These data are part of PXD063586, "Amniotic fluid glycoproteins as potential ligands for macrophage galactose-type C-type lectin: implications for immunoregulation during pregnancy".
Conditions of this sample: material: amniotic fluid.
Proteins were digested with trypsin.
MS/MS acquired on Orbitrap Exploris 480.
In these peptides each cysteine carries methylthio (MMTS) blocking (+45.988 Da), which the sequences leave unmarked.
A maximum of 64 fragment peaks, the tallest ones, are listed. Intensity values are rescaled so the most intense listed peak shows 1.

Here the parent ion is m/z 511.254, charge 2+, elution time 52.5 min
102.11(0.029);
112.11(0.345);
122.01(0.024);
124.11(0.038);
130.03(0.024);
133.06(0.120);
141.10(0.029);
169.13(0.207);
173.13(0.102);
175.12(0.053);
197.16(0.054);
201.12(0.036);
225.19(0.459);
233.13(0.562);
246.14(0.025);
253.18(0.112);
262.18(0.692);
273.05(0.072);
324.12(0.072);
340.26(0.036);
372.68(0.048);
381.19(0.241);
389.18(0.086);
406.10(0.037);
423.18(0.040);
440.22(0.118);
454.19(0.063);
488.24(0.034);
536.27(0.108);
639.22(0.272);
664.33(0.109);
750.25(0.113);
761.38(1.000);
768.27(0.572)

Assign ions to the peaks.
y6 761.38
a2 233.13
y6^2 381.19
y5 664.33
y4 536.27
y2 324.12
y1 175.12
y6-NH3^2 372.68
y3 423.18

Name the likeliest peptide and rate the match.
M[Oxidation]LPQLVCR (confidence 99%)